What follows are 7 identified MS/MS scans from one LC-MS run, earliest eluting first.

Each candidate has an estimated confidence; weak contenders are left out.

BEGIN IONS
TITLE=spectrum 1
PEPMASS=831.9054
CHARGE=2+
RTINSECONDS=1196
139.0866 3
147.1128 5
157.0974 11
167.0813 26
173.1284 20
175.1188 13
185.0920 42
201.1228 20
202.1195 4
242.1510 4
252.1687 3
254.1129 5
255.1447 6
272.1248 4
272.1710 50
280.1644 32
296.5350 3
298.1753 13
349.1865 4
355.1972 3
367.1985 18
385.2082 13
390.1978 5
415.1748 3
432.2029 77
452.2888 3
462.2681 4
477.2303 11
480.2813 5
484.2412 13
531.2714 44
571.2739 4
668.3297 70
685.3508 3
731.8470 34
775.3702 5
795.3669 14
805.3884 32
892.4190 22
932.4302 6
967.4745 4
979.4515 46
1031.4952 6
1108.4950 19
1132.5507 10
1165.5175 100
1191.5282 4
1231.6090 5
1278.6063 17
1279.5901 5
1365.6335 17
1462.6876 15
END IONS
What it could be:
* LSPSLGESSHHVC[Carbamidomethyl]PR (confidence 99%)
Precursor error: +1.1 ppm | Bond coverage: 14 of 14 | Order not fixed by the main ion series: none
Ions assigned: 157.0974: int. SP-CO, 167.0813: int. SP-H2O, 173.1284: a2, 175.1188: y1, 185.0920: int. SP, 201.1228: b2, 254.1129: int. SPS-H2O, 255.1447: y2-NH3, 272.1248: int. SPS, 272.1710: y2, 280.1644: b3-H2O, 298.1753: b3, 355.1972: int. PSLG, 367.1985: b4-H2O, 385.2082: b4, 415.1748: y3-NH3, 432.2029: y3, 480.2813: b5-H2O, 484.2412: int. PSLGE, 531.2714: y4, 571.2739: int. PSLGES, 668.3297: y5, 731.8470: y13++, 775.3702: y14++, 805.3884: y6, 892.4190: y7, 979.4515: y8, 1108.4950: y9, 1165.5175: y10, 1231.6090: b12, 1278.6063: y11, 1365.6335: y12, 1462.6876: y13

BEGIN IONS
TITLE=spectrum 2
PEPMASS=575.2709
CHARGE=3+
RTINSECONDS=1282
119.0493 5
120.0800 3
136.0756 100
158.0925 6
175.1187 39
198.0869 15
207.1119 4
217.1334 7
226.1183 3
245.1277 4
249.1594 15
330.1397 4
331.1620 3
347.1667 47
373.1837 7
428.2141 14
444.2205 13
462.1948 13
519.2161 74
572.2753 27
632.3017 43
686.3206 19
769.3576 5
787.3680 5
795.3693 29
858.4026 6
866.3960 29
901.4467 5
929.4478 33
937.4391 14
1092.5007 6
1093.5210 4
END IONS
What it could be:
* QFQPM[Oxidation]FAAGMHRMR (confidence 85%)
Precursor error: +0.2 ppm | Bond coverage: 4 of 13 | Order not fixed by the main ion series: Q1-F6, G9-M13
Ions assigned: 120.0800: Imm-F, 158.0925: y1-NH3, 175.1187: y1, 347.1667: int. FAAG, 373.1837: int. FQP, 787.3680: y6, 858.4026: y7, 866.3960: b7, 929.4478: y8, 937.4391: b8

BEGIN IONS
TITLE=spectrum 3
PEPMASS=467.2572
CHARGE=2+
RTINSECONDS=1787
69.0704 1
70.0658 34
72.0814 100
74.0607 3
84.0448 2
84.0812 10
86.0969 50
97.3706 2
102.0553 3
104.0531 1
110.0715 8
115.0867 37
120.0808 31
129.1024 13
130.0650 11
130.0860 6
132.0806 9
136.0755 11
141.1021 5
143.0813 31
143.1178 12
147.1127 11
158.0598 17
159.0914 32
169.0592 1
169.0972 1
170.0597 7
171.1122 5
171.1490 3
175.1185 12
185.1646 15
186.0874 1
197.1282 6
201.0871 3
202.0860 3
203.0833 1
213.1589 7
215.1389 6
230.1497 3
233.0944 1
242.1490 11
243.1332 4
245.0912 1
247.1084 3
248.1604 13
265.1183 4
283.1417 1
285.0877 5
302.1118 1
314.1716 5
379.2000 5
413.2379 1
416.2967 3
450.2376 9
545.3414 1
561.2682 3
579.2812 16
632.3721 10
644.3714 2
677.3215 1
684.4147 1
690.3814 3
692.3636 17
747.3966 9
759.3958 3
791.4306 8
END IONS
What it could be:
* AAVIEAMTK (confidence 99%)
Precursor error: -0.3 ppm | Bond coverage: 7 of 8 | Order not fixed by the main ion series: none
Ions assigned: 72.0814: Imm-V, 74.0607: Imm-T, 84.0448: Imm-E-H2O, 84.0812: Imm-K-NH3, 86.0969: Imm-L/I, 102.0553: Imm-E, 104.0531: Imm-M, 115.0867: a2, 129.1024: y1-H2O, 130.0860: y1-NH3, 143.0813: b2, 143.1178: int. AV-CO, 147.1127: y1, 171.1122: int. AV, 185.1646: int. VI-CO, 201.0871: int. EA, 203.0833: int. AM, 213.1589: int. VI, 215.1389: int. IE-CO, 230.1497: y2-H2O, 233.0944: int. MT, 242.1490: b3, 243.1332: int. IE, 248.1604: y2, 314.1716: int. IEA, 379.2000: y3, 413.2379: int. AVIE, 450.2376: y4, 561.2682: y5-H2O, 579.2812: y5, 692.3636: y6, 791.4306: y7

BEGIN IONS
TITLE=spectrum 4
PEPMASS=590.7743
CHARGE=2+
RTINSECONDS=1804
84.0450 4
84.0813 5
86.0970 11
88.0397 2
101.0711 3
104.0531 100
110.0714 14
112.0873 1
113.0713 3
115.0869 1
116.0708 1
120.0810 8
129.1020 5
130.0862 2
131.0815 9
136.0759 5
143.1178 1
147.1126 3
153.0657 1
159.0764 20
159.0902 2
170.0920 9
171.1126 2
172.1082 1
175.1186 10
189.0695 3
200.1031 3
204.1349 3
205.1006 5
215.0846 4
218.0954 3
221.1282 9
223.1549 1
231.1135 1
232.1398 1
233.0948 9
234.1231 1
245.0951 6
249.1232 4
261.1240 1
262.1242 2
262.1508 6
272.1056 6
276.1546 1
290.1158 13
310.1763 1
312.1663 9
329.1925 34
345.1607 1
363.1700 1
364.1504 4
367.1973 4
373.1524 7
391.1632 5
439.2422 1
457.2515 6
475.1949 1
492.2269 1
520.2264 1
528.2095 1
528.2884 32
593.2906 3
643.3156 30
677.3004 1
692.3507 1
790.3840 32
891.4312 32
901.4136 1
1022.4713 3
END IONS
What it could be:
* TGMTFDAQPGR (confidence 99%)
Precursor error: -0.2 ppm | Bond coverage: 9 of 10 | Order not fixed by the main ion series: T1-G2
Ions assigned: 84.0450: Imm-Q-NH3, 88.0397: Imm-D, 101.0711: Imm-Q, 104.0531: Imm-M, 112.0873: Imm-R-NH3, 120.0810: Imm-F, 131.0815: a2, 159.0764: b2, 172.1082: int. AQ-CO, 175.1186: y1, 189.0695: int. GM, 200.1031: int. AQ, 205.1006: int. MT-CO, 215.0846: int. MT-H2O, 221.1282: int. TF-CO, 231.1135: int. TF-H2O, 232.1398: y2, 233.0948: int. MT, 249.1232: int. TF, 262.1242: a3, 272.1056: b3-H2O, 290.1158: b3, 312.1663: y3-NH3, 329.1925: y3, 363.1700: a4, 364.1504: int. TFD, 373.1524: b4-H2O, 391.1632: b4, 439.2422: y4-H2O, 457.2515: y4, 520.2264: b5-H2O, 528.2884: y5, 643.3156: y6, 790.3840: y7, 891.4312: y8, 1022.4713: y9

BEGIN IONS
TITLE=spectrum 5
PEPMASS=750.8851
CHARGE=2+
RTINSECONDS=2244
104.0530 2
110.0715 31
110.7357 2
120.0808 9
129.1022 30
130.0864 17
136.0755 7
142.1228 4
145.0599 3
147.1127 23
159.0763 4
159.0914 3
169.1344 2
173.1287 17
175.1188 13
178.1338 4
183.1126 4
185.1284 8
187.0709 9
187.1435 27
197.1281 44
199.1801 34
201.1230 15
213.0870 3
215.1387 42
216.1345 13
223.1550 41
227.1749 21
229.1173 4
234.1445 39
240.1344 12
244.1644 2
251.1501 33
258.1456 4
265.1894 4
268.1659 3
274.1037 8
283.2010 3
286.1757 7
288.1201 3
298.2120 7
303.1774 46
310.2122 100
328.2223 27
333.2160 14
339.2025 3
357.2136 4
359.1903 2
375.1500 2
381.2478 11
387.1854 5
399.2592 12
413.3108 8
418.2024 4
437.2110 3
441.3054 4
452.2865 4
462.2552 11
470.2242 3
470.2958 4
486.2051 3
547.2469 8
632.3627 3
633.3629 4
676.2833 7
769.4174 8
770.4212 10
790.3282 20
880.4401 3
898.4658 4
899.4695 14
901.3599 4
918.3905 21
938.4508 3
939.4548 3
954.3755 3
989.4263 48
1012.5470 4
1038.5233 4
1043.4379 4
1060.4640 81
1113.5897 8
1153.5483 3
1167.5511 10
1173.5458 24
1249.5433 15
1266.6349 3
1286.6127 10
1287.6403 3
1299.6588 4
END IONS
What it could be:
* ITLIAAQNEEDGAR (confidence 99%)
Precursor error: -1.6 ppm | Bond coverage: 11 of 13 | Order not fixed by the main ion series: I1-T2, G12-A13
Ions assigned: 175.1188: y1, 185.1284: int. IA, 187.1435: a2, 197.1281: b2-H2O, 199.1801: int. LI-CO, 215.1387: b2, 227.1749: int. LI, 298.2120: int. LIA, 303.1774: y3, 310.2122: b3-H2O, 328.2223: b3, 399.2592: int. TLIA, 413.3108: a4, 418.2024: y4, 441.3054: b4, 547.2469: y5, 676.2833: y6, 790.3282: y7, 901.3599: y8-NH3, 918.3905: y8, 989.4263: y9, 1043.4379: y10-NH3, 1060.4640: y10, 1173.5458: y11

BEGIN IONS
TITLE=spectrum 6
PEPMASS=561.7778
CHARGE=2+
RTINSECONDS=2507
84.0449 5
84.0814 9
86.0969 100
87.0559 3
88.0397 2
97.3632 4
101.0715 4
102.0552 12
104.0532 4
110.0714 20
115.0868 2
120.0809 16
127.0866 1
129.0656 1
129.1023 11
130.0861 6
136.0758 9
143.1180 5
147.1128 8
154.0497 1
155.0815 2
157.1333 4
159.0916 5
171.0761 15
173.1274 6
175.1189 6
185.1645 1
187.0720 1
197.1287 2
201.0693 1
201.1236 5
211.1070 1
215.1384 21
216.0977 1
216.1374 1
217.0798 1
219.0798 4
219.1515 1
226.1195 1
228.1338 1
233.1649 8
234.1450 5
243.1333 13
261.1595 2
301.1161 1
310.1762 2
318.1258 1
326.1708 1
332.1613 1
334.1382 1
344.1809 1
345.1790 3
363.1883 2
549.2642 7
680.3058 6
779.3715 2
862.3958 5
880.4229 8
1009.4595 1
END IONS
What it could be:
* LETVMWESK (confidence 99%)
Precursor error: -1.5 ppm | Bond coverage: 8 of 8 | Order not fixed by the main ion series: none
Ions assigned: 84.0449: Imm-E-H2O, 84.0814: Imm-K-NH3, 86.0969: Imm-L/I, 102.0552: Imm-E, 104.0532: Imm-M, 129.1023: y1-H2O, 130.0861: y1-NH3, 147.1128: y1, 159.0916: Imm-W, 173.1274: int. TV-CO, 201.1236: int. TV, 215.1384: a2, 216.1374: y2-H2O, 217.0798: int. ES, 234.1450: y2, 243.1333: b2, 318.1258: int. MW, 326.1708: b3-H2O, 332.1613: int. TVM, 344.1809: b3, 345.1790: y3-H2O, 363.1883: y3, 549.2642: y4, 680.3058: y5, 779.3715: y6, 880.4229: y7, 1009.4595: y8

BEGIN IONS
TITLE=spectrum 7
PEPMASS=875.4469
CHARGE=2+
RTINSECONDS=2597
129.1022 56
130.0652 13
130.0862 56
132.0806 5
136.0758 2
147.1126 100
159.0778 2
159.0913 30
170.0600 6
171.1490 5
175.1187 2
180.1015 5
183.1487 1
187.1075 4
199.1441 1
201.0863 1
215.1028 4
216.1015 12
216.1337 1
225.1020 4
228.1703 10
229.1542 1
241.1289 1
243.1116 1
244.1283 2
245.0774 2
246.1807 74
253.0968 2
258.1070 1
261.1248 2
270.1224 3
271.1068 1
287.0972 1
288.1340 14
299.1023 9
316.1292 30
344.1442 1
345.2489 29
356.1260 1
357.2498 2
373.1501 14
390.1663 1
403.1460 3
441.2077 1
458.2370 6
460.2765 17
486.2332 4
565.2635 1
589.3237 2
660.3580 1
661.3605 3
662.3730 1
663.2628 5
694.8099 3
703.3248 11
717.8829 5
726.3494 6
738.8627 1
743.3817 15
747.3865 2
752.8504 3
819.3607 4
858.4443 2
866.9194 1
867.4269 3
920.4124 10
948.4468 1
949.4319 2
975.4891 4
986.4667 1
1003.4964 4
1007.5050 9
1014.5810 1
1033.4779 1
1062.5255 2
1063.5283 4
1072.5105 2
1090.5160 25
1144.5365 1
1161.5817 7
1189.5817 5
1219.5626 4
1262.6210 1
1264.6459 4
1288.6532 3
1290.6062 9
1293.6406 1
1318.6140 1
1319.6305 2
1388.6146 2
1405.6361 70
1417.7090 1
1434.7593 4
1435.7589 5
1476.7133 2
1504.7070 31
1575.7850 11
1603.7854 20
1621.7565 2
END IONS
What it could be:
* WEGITRPYSAEDVVK (confidence 99%)
Precursor error: +3.4 ppm | Bond coverage: 11 of 14 | Order not fixed by the main ion series: W1-E2, T5-R6, P7-Y8
Ions assigned: 129.1022: y1-H2O, 130.0862: y1-NH3, 136.0758: Imm-Y, 147.1126: y1, 159.0778: int. SA, 159.0913: Imm-W, 171.1490: int. VV-CO, 187.1075: int. DV-CO, 199.1441: int. VV, 201.0863: int. AE, 215.1028: int. DV, 228.1703: y2-H2O, 229.1542: y2-NH3, 245.0774: int. ED, 246.1807: y2, 261.1248: int. PY, 288.1340: a2, 316.1292: b2, 344.1442: int. EDV, 345.2489: y3, 373.1501: b3, 403.1460: int. SAED, 458.2370: a4, 460.2765: y4, 486.2332: b4, 589.3237: y5, 660.3580: y6, 663.2628: int. PYSAED, 694.8099: b12-NH3++, 703.3248: b12++, 717.8829: y13++, 726.3494: b6-NH3, 743.3817: b6, 747.3865: y7, 752.8504: b13++, 866.9194: precursor-NH3++, 986.4667: b8-NH3, 1003.4964: b8, 1007.5050: y9, 1072.5105: b9-H2O, 1144.5365: b10-NH3, 1262.6210: a11, 1264.6459: y11, 1290.6062: b11, 1388.6146: b12-NH3, 1405.6361: b12, 1434.7593: y13, 1435.7589: y13 M+1, 1476.7133: a13, 1504.7070: b13, 1575.7850: a14, 1603.7854: b14

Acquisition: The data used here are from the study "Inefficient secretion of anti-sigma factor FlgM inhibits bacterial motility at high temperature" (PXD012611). The analysed material came from Escherichia coli. Sample details: run type: fraction series; material: cells; pool: peptides of all growth temperatures (37°C and 42°C); extract: high pH reversed-phase peptide fraction. The proteins were cleaved with trypsin. Acquired on Q Exactive.